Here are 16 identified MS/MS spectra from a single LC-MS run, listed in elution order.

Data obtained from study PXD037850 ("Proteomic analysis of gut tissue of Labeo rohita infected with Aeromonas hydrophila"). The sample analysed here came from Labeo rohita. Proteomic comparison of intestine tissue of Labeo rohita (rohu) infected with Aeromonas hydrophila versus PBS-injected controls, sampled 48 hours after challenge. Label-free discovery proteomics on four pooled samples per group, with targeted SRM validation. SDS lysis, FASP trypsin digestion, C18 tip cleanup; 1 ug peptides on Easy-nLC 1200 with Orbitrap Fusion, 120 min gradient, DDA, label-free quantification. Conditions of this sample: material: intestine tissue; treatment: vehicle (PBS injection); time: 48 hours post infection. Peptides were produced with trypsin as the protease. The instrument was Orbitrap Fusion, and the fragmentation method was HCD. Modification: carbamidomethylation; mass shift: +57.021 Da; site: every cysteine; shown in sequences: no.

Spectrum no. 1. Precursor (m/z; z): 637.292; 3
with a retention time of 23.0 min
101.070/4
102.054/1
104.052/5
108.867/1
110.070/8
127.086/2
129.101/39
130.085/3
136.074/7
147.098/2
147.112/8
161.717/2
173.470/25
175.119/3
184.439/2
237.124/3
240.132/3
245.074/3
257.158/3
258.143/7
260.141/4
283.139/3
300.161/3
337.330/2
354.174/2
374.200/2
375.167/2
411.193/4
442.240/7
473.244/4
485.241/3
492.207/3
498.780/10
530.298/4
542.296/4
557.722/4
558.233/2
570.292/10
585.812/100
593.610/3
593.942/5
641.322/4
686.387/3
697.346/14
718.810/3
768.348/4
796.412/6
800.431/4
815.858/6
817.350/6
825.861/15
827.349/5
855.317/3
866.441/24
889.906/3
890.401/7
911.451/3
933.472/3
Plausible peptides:
1. MKDEENTEHVGTTYQK: 90%
Protein: Drebrin (H4Q32_019127, A0ABQ8LKA8)
Neutral mass: 1908.854 Da
Fragment ions: {"129.101": "y1-H2O", "825.861": "y14++", "697.346": "y6", "110.070": "immonium H", "147.112": "y1", "258.143": "y2-NH3", "136.074": "immonium Y", "796.412": "y7", "817.350": "y14-NH3++", "104.052": "immonium M", "593.942": "y15+++ iso1", "557.722": "b9++", "260.141": "b2", "101.070": "immonium Q", "768.348": "y13++", "130.085": "y1-NH3", "257.158": "y2-H2O", "593.610": "y15+++", "933.472": "y8", "889.906": "y15++", "375.167": "b3", "102.054": "immonium E"}

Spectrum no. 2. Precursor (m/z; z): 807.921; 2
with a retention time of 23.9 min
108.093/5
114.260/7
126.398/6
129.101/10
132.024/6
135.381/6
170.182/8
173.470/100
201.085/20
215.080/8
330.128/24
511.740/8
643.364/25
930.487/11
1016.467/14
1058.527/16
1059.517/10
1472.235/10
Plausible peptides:
1. AEEVKQESAPVTQAK: 90%
Neutral mass: 1613.827 Da
Fragment ions: {"643.364": "y12++", "330.128": "b3", "201.085": "b2", "1058.527": "y10", "930.487": "y9", "129.101": "y1-H2O"}

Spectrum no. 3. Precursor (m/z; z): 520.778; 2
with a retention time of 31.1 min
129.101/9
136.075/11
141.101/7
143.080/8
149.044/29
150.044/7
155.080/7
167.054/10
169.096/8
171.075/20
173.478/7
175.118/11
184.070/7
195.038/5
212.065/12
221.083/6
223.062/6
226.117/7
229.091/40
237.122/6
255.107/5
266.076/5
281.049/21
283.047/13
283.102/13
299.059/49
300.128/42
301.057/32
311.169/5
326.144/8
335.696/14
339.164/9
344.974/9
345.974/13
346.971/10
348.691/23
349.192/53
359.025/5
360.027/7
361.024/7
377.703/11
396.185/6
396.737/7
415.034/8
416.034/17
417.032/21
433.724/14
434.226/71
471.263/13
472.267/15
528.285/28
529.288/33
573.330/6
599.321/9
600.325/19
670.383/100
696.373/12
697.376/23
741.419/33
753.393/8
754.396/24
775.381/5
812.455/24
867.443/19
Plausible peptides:
1. NNAAPGEVIR: 99%
Protein: N-acetyltaurine hydrolase (ROHU_002133, A0A498NZP2)
Neutral mass: 1039.541 Da
Fragment ions: {"670.383": "y6", "300.128": "b3", "229.091": "b2", "741.419": "y7", "812.455": "y8", "335.696": "y6++", "283.102": "b3-NH3", "212.065": "b2-NH3", "175.118": "y1", "226.117": "int APG", "573.330": "y5"}

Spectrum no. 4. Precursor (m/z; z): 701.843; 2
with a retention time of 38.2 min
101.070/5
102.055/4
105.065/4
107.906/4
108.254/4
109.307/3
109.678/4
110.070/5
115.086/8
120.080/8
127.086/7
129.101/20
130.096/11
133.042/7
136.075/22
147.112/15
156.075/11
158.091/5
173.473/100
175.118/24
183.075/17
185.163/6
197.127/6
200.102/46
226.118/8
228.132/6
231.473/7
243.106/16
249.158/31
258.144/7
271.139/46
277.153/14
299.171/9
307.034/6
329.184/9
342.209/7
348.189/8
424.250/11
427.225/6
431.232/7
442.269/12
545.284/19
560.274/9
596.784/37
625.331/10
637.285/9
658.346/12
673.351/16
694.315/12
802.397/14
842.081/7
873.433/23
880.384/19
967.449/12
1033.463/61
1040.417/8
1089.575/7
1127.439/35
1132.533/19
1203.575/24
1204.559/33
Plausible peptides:
1. AQAVCAEIEQQR: 99%
Neutral mass: 1401.671 Da
Fragment ions: {"1033.463": "y8", "200.102": "b2", "271.139": "b3", "1203.575": "y10", "175.118": "y1", "873.433": "y7", "1132.533": "y9", "183.075": "b2-NH3", "673.351": "y5", "802.397": "y6", "560.274": "y4", "299.171": "int QAV", "133.042": "immonium C(cam)", "431.232": "y3", "158.091": "y1-NH3", "101.070": "immonium Q", "102.055": "immonium E"}

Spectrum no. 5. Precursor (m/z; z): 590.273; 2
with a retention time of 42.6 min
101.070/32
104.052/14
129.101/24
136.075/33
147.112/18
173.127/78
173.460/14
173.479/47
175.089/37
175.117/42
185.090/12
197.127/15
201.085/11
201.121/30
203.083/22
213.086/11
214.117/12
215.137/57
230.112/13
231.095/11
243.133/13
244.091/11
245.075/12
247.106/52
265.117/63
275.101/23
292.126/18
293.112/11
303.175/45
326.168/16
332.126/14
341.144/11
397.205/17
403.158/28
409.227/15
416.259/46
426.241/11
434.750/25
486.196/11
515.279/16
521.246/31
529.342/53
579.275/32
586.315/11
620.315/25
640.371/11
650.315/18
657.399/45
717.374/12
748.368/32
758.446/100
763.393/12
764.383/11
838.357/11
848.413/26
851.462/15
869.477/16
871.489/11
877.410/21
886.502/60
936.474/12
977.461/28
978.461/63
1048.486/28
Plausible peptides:
1. MAEMQAELEK: 90%
Neutral mass: 1178.531 Da
Fragment ions: {"175.089": "a2", "101.070": "immonium Q", "1048.486": "y9", "977.461": "y8", "848.413": "y7", "129.101": "y1-H2O", "203.083": "b2", "147.112": "y1", "332.126": "b3", "104.052": "immonium M", "717.374": "y6"}
Looks chimeric with: EYQTQLIQR/2 at m/z 589.81, with y1 175.117, b2 293.112, y2 303.175, y3 416.259, y4 529.342, y5 657.399, y6 758.446, y7 886.502

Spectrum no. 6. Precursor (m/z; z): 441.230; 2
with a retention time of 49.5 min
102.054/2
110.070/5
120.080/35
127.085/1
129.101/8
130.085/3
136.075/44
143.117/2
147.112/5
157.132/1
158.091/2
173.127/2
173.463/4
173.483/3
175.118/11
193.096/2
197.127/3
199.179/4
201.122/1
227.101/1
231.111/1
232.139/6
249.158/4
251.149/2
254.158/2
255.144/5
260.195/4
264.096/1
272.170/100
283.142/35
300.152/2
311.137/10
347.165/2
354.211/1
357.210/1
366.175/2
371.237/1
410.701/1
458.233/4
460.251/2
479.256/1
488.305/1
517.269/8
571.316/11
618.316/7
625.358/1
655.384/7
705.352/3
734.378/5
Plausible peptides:
1. FYIADPR: 99%
Neutral mass: 880.445 Da
Fragment ions: {"272.170": "y2", "136.075": "immonium Y", "283.142": "a2", "120.080": "immonium F", "175.118": "y1", "571.316": "y5", "311.137": "b2", "255.144": "y2-NH3", "734.378": "y6", "458.233": "y4", "254.158": "y2-H2O", "158.091": "y1-NH3", "300.152": "int IAD"}

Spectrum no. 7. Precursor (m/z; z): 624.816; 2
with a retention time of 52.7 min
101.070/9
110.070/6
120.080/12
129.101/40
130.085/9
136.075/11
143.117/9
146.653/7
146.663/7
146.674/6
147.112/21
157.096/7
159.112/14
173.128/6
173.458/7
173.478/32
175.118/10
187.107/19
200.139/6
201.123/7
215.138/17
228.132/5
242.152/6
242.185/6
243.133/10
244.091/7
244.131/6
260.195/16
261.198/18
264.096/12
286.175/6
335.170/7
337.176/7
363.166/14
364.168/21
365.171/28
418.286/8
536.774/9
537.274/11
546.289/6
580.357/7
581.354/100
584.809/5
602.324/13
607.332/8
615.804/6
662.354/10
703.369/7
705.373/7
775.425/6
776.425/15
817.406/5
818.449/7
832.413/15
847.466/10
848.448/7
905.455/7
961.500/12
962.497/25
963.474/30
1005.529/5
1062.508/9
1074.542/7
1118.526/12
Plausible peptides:
1. SVVMETLNEAR: 99%
Neutral mass: 1247.617 Da
Fragment ions: {"187.107": "b2", "832.413": "y7", "159.112": "a2", "602.324": "y5", "175.118": "y1", "703.369": "y6", "615.804": "prec-H2O++", "286.175": "b3"}

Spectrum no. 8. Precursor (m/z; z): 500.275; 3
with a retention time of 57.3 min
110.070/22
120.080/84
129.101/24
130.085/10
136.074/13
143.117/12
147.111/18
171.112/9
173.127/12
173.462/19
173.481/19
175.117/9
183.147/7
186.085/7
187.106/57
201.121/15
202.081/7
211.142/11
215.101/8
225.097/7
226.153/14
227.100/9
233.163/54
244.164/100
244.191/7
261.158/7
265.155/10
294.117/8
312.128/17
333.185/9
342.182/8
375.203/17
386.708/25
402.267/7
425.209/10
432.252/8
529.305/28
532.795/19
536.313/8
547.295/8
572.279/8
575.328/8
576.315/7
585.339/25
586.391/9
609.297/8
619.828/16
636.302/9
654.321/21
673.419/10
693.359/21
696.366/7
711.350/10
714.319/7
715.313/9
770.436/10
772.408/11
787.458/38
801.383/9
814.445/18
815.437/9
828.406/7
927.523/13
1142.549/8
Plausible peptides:
1. LFSSHLTQPLMPK: 99%
Protein: Amine sulfotransferase (H4Q32_000463, A0ABQ8LIF9)
Neutral mass: 1497.803 Da
Fragment ions: {"244.164": "y2", "120.080": "immonium F", "233.163": "a2", "585.339": "y5", "129.101": "y1-H2O", "110.070": "immonium H", "693.359": "y12++", "532.795": "y9++", "814.445": "y7", "147.111": "y1", "375.203": "y3", "312.128": "int SSH", "619.828": "y11++", "226.153": "y2-H2O", "927.523": "y8", "211.142": "int PL", "425.209": "int SSHL", "130.085": "y1-NH3", "342.182": "int PLM", "294.117": "int SSH-H2O", "572.279": "b5", "183.147": "int PL-CO", "696.366": "y6-NH3", "261.158": "b2", "576.315": "y10++", "225.097": "int SH"}

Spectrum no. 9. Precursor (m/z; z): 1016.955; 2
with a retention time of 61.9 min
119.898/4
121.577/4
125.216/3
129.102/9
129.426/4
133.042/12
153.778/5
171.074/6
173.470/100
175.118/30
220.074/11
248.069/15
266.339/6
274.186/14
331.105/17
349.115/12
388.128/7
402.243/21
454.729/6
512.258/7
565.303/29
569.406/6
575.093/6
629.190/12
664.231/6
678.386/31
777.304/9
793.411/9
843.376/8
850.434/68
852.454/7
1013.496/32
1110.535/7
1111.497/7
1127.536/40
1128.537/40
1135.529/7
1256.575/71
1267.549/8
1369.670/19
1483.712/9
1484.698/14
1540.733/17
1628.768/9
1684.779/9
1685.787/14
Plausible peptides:
1. CSTGSGNIENYGDIYQVR: 99%
Neutral mass: 2031.895 Da
Fragment ions: {"1256.575": "y10", "850.434": "y7", "1128.537": "y9 iso1", "1127.536": "y9", "1013.496": "y8", "678.386": "y5", "175.118": "y1", "565.303": "y4", "402.243": "y3", "1369.670": "y11", "1540.733": "y13", "331.105": "b3-H2O", "248.069": "b2", "1685.787": "y15 iso1", "274.186": "y2", "349.115": "b3", "133.042": "a1", "220.074": "a2", "777.304": "b8", "1483.712": "y12", "793.411": "y6", "1684.779": "y15", "388.128": "b4-H2O", "664.231": "b7"}

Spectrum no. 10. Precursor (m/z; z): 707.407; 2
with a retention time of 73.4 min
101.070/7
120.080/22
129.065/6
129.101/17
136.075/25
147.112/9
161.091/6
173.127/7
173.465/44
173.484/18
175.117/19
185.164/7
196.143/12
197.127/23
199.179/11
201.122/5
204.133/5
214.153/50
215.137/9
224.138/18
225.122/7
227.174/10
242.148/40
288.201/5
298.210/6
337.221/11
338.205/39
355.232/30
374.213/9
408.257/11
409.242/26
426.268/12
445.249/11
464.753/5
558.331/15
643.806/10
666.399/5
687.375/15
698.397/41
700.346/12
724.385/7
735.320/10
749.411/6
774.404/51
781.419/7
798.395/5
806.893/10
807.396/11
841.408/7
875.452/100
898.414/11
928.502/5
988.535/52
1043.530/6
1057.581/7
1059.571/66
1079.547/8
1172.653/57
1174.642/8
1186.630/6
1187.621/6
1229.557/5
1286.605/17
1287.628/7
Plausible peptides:
1. QLLALTSELAQAR: 99%
Neutral mass: 1412.799 Da
Fragment ions: {"875.452": "y8", "1059.571": "y10", "1172.653": "y11", "988.535": "y9", "774.404": "y7", "214.153": "a2", "698.397": "prec-H2O++", "242.148": "b2", "338.205": "b3-NH3", "355.232": "b3", "409.242": "b4-NH3", "197.127": "int LT-H2O", "175.117": "y1", "224.138": "b2-H2O", "558.331": "y5", "687.375": "y6", "426.268": "b4", "199.179": "int LL-CO", "445.249": "y4", "337.221": "b3-H2O", "408.257": "b4-H2O", "227.174": "int LL", "374.213": "y3", "215.137": "int LT", "225.122": "b2-NH3", "101.070": "a1", "298.210": "int LLA"}

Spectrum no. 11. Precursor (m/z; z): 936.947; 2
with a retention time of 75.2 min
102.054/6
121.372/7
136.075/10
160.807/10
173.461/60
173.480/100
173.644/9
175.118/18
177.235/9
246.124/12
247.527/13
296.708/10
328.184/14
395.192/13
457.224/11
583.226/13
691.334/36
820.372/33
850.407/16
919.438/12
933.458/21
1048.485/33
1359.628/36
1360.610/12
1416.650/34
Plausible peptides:
1. VDIEGPDVDIEGPEGGFK: 90%
Neutral mass: 1871.879 Da
Fragment ions: {"1359.628": "y13", "691.334": "y7", "1416.650": "y14", "1048.485": "y10", "820.372": "y8", "933.458": "y9", "328.184": "b3", "457.224": "b4", "102.054": "immonium E"}

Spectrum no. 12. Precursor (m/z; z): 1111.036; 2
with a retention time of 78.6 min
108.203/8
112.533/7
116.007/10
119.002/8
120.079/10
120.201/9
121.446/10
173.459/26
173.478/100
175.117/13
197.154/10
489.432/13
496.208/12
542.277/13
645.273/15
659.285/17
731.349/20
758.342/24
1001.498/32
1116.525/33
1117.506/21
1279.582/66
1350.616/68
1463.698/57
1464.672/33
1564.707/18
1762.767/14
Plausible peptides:
1. ISEEAEVLAYDAAQAQDIER: 90%
Protein: NADH dehydrogenase [ubiquinone] 1 alpha subcomplex subunit 10, mitochondrial (ROHU_018813, A0A498NBA5)
Neutral mass: 2220.057 Da
Fragment ions: {"1350.616": "y12", "1279.582": "y11", "1463.698": "y13", "1116.525": "y10", "1001.498": "y9", "758.342": "b7", "731.349": "y6", "659.285": "b6", "175.117": "y1"}

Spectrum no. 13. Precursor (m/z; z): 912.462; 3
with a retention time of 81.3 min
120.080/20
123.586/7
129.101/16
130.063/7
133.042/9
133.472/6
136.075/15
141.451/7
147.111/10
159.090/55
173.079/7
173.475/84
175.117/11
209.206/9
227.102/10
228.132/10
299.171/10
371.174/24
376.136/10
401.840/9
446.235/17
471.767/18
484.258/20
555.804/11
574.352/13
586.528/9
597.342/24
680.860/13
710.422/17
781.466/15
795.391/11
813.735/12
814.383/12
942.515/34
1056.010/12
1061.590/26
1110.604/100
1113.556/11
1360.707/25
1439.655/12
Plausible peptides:
1. CPILLIAGEDDQNWPAPEAAADIKK: 90%
Neutral mass: 2734.364 Da
Fragment ions: {"1110.604": "y11", "159.090": "immonium W", "942.515": "y9", "371.174": "b3", "597.342": "b5", "484.258": "b4", "471.767": "y9++", "710.422": "b6", "129.101": "y1-H2O", "781.466": "b7", "574.352": "y5", "1439.655": "b13", "555.804": "y11++", "147.111": "y1", "227.102": "int PE", "133.042": "a1"}

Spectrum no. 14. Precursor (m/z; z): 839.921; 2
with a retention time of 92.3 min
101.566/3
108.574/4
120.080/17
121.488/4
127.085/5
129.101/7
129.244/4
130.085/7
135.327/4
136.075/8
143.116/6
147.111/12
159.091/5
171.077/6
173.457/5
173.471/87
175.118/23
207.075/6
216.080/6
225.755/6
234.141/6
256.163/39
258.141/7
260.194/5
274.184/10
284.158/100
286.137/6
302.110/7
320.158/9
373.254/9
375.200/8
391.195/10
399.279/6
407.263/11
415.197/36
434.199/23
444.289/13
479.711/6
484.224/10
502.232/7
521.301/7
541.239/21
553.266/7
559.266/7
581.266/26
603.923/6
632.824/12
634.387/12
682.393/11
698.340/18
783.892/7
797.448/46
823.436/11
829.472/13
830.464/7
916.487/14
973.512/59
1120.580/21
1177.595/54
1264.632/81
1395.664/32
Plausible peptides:
1. [Acetyl]-AGLMSGFGSFTHAVVR: 99%
Protein: N(G),N(G)-dimethylarginine dimethylaminohydrolase 1 (ROHU_013813, A0A498LWN4)
Neutral mass: 1677.827 Da
Fragment ions: {"284.158": "b3", "1264.632": "y12", "973.512": "y9", "1177.595": "y11", "256.163": "a3", "415.197": "b4", "1395.664": "y13", "175.118": "y1", "1120.580": "y10", "541.239": "b6-H2O", "698.340": "y13++", "120.080": "immonium F", "916.487": "y8", "444.289": "y4", "829.472": "y7", "632.824": "y12++", "682.393": "y6", "484.224": "b5-H2O", "274.184": "y2", "373.254": "y3", "502.232": "b5", "171.077": "b2"}

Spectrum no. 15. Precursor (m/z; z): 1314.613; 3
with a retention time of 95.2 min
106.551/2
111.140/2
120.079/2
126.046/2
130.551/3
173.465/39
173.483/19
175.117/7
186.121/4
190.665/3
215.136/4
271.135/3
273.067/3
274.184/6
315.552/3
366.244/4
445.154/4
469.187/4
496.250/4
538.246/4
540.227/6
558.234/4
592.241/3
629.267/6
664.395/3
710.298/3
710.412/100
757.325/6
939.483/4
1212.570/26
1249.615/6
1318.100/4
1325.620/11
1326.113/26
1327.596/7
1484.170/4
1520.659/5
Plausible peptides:
1. EIEDAAQFATTDPEPPLDDLCNHIFYNDPPLEVR: 90%
Protein: Pyruvate dehydrogenase E1 component subunit alpha (ROHU_016499, A0A498NJF9)
Neutral mass: 3940.817 Da
Fragment ions: {"710.412": "y6", "1326.113": "y22++ iso1", "1212.570": "y20++", "1325.620": "y22++", "175.117": "y1", "757.325": "b7", "540.227": "b5-H2O", "274.184": "y2", "1249.615": "y10", "629.267": "b6", "939.483": "y8", "1484.170": "y25++", "558.234": "b5", "215.136": "a2", "469.187": "b4-H2O", "538.246": "int PPLDD", "271.135": "int AAQ", "120.079": "immonium F"}

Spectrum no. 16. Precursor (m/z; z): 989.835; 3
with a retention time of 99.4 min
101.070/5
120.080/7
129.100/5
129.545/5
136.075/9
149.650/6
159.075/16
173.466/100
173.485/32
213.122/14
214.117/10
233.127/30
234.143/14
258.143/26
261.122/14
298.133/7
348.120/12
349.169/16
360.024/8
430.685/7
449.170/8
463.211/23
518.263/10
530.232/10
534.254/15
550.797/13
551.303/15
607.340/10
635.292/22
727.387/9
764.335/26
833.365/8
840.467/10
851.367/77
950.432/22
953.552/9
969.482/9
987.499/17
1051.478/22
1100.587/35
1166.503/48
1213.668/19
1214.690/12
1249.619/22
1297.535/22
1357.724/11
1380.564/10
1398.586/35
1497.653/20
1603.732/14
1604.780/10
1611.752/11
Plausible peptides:
1. SAVPYPLTTNSILIVTMDTVSETANDSK: 99%
Neutral mass: 2966.483 Da
Fragment ions: {"851.367": "y8", "1166.503": "y11", "1398.586": "y13", "233.127": "int PY-CO", "258.143": "b3", "764.335": "y7", "463.211": "y4", "635.292": "y6", "1051.478": "y10", "950.432": "y9", "1297.535": "y12", "1497.653": "y14", "159.075": "b2", "349.169": "y3", "534.254": "y5", "234.143": "y2", "261.122": "int PY", "348.120": "int TMD", "1357.724": "b13", "1380.564": "y13-H2O", "518.263": "b5", "136.075": "immonium Y", "833.365": "y8-H2O", "129.100": "y1-H2O"}